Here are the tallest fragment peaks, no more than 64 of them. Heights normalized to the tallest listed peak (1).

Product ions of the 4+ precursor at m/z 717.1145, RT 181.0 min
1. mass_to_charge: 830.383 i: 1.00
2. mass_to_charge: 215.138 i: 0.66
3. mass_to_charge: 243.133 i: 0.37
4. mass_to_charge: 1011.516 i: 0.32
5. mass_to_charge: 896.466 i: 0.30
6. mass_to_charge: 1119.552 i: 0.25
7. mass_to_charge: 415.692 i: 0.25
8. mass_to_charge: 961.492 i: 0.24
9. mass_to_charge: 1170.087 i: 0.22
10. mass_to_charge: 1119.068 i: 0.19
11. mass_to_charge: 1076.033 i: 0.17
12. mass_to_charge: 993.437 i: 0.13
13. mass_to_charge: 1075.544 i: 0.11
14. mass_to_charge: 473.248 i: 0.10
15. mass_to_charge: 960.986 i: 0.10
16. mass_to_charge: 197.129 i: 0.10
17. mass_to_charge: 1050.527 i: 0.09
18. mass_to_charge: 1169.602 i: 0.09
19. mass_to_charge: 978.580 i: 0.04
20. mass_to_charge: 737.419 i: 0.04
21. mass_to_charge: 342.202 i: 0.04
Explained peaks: {"1050.527": "y9", "896.466": "y16 2+", "960.986": "y17 2+ +E", "1011.516": "y18 2+ +T", "1075.544": "y20 2+ +GA", "1119.068": "y21 2+ +S", "1169.602": "y22 2+ +T", "243.133": "b2 +EI", "342.202": "b3 +V", "215.138": "a2"}
Sequences that fit:
1. EIVWTSGATESDNLALKGVAHFYQTK (45%)
2. EIVWTSGATESDNLAIKGVAHFYQTK (45%)
Leucine and isoleucine cannot be told apart here.

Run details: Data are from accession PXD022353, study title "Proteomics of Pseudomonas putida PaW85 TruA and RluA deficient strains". The sample was obtained from Pseudomonas putida KT2440. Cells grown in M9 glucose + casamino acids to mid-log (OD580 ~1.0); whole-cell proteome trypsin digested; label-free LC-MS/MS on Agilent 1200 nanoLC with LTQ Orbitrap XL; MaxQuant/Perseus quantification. Experimental condition: strain: PaW85 (KT2440 isogenic); material: whole cells; genotype: truA deletion; medium: M9 glucose + casamino acids; time: mid-log phase. The enzyme used for digestion was trypsin. Mass spectrometer: LTQ Orbitrap XL.